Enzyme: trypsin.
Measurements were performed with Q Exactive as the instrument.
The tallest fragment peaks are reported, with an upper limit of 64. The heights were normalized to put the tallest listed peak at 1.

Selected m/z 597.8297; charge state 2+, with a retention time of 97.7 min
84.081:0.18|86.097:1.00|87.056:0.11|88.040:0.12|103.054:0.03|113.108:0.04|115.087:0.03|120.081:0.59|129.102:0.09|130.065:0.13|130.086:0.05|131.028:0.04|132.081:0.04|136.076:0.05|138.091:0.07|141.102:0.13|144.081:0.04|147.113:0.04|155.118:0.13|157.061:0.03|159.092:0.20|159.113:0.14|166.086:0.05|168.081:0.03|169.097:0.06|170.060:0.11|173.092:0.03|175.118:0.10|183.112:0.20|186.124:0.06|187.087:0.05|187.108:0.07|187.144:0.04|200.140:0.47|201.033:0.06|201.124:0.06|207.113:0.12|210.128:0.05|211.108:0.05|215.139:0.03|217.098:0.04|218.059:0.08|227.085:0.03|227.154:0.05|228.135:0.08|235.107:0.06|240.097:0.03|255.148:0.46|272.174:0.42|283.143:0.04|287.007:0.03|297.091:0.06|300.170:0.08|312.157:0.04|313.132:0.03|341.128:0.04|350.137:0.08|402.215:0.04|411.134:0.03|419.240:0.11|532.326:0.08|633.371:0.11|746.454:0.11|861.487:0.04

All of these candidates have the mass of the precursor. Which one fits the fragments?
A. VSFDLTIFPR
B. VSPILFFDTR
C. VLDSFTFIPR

Pick A, VSFDLTIFPR. b and y ions matched to peaks: 8 for A, 2 for B and 4 for C.

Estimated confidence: 0.99
Annotated peaks:
175.12  y1
272.17  y2
419.24  y3
532.33  y4
633.37  y5
746.45  y6
861.49  y7
187.11  b2
255.15  y2-NH3
402.22  y3-NH3
169.10  b2-H2O
159.11  a2
187.14  internal LT-CO
207.11  internal SF-CO
215.14  internal LT
217.10  internal SF-H2O
235.11  internal SF
350.14  internal SFD
86.10  immonium L/I
88.04  immonium D
120.08  immonium F